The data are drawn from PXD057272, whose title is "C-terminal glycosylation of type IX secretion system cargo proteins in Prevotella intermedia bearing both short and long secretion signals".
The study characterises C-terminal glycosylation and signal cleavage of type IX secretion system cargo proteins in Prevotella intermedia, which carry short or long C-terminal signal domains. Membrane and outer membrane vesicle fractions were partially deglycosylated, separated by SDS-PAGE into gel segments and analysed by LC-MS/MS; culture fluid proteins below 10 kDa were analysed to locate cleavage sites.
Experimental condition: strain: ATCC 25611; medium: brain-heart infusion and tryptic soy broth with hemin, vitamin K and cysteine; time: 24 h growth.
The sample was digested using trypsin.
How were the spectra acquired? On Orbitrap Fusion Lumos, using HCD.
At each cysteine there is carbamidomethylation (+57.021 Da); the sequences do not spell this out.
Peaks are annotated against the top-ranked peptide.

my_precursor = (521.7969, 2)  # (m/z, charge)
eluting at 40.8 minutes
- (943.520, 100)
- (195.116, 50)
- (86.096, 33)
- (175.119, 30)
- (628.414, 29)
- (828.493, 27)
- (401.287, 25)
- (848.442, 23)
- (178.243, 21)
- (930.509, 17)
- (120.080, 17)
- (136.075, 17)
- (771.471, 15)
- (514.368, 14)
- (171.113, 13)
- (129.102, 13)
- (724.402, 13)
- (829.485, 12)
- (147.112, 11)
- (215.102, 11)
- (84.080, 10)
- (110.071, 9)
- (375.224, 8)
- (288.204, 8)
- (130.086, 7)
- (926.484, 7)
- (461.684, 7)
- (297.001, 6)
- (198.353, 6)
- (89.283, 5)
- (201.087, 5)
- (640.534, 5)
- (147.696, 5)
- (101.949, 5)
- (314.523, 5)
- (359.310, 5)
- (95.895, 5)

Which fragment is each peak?
86.096 imm L/I; 175.119 y1; 201.087 int(GE(me)); 215.102 b2; 288.204 y2; 401.287 y3; 514.368 y4; 628.414 y5; 771.471 y6; 828.493 y7; 926.484 y8-NH3; 943.520 y8

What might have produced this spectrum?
{"VDGE(me)NLLIR": "strong, 90%"}

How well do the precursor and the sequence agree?
The calculated m/z is 521.7982, so the error is -2.5 ppm.

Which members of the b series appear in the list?
b2.